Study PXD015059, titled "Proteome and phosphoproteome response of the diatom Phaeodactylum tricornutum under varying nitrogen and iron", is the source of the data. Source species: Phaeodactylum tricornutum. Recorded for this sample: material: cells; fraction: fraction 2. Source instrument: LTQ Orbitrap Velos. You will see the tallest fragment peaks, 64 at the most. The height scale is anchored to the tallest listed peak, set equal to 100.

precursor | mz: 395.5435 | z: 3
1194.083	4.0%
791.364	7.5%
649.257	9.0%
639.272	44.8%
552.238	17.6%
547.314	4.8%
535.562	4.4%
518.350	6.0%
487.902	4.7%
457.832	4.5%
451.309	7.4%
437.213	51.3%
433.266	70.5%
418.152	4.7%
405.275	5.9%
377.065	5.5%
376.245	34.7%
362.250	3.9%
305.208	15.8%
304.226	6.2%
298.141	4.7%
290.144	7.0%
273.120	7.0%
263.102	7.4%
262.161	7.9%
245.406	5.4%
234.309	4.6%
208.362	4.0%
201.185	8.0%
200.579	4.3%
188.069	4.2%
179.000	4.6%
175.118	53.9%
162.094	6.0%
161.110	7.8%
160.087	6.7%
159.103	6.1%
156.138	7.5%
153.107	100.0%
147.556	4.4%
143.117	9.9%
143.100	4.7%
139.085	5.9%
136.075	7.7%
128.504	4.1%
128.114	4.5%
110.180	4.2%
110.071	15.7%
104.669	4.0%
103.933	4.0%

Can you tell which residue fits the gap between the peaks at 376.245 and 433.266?
The distance between the peaks is 57.021, which fits the residue mass of glycine (G), 57.021.

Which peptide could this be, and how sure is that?
[iTRAQ8plex]-AGLSDFDR
Probability correct: 0.99

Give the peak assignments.
y1 = 175.118, internal DF = 263.102, y2-NH3 = 273.120, y2 = 290.144, cleaved tag = 305.208, b1 = 376.245, a2 = 405.275, b2 = 433.266, y3 = 437.213, a3 = 518.350, y4 = 552.238, y5 = 639.272, y7-H2O = 791.364

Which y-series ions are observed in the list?
y1, y2, y3, y4 and y5.

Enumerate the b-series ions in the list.
b1 and b2.